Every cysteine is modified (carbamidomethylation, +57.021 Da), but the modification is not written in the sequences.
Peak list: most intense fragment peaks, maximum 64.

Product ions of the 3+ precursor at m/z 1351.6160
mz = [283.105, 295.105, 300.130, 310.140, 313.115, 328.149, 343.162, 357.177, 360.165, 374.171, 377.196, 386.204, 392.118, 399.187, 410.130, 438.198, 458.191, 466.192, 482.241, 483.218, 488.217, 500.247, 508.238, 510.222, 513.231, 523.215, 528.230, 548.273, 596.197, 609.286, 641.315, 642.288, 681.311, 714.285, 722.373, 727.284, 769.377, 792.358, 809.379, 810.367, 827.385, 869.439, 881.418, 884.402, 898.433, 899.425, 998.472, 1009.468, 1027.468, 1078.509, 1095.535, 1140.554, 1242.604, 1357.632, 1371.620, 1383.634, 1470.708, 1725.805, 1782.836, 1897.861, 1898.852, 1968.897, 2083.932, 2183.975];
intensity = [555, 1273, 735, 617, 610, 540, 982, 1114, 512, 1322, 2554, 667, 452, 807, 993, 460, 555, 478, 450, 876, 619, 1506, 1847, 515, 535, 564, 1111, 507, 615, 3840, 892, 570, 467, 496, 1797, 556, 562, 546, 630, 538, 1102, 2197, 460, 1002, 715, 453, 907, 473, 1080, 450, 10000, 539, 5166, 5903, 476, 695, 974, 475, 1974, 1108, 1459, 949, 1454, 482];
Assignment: SLGQNPTEAELQDMINEVDADGN(-nh3)GTIDFPEFLTMMAR, 0.70
Labelled peaks:
| m/z | ion |
|---|---|
| 377.196 | y_3 |
| 508.238 | y_4 |
| 609.286 | y_5 |
| 722.373 | y_6 |
| 869.439 | y_7 |
| 998.472 | y_8 |
| 1095.535 | y_9 |
| 548.273 | y_9^2 |
| 1242.604 | y_10 |
| 1357.632 | y_11 |
| 1470.708 | y_12 |
| 1725.805 | y_15 |
| 1782.836 | y_16 |
| 1897.861 | y_17 |
| 1968.897 | y_18 |
| 2083.932 | y_19 |
| 386.204 | b_4 |
| 500.247 | b_5 |
| 827.385 | b_8 |
| 898.433 | b_9 |
| 1027.468 | b_10 |
| 1140.554 | b_11 |
| 1383.634 | b_13 |
| 360.165 | y_3-NH3 |
| 1078.509 | y_9-NH3 |
| 482.241 | b_5-H2O |
| 483.218 | b_5-NH3 |
| 681.311 | b_7-NH3 |
| 809.379 | b_8-H2O |
| 810.367 | b_8-NH3 |
| 1009.468 | b_10-H2O |
| 300.130 | internal GQN |
| 310.140 | internal PTE-H2O |
| 313.115 | internal GN(-nh3)GT |
| 328.149 | internal PTE |
| 343.162 | internal NEV |
| 357.177 | internal LQD |
| 374.171 | internal FPE |
| 399.187 | internal PTEA |
| 458.191 | internal NEVD |
| 488.217 | internal LQDM |
| 528.230 | internal PTEAE |
| 641.315 | internal PTEAEL |
| 1898.852 | y_17+i |

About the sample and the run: Source organism: Felis catus. Sample details: material: brain tissue; health: healthy. The digest was prepared with trypsin. Setup: Q Exactive HF, HCD.